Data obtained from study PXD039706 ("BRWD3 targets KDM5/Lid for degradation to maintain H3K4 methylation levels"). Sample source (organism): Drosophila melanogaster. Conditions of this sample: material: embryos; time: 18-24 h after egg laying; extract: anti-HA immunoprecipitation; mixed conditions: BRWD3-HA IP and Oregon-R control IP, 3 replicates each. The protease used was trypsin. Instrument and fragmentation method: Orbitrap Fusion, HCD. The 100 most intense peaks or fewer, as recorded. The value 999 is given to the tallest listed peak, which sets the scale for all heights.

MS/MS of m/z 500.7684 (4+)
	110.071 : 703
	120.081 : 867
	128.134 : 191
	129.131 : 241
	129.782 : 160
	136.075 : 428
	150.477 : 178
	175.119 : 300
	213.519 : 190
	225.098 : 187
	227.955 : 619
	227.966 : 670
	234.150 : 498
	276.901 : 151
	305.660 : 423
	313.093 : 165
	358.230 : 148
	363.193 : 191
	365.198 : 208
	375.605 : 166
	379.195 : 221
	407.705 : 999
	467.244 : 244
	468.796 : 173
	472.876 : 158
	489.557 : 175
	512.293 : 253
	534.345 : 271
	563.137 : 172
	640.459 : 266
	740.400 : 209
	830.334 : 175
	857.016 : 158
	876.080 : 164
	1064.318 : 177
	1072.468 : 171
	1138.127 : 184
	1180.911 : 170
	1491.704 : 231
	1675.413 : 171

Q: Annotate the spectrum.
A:
  110.071 imm. H
  120.081 imm. F
  128.134 reporter ion
  129.131 reporter ion
  175.119 y1
  305.660 b3²⁺
  358.230 b1
  379.195 b4²⁺
  407.705 b5²⁺
  512.293 y4
  740.400 y6

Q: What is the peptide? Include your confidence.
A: (tmt)-QHDFGFVSLDISHIR
Confidence in the match: confident, 99%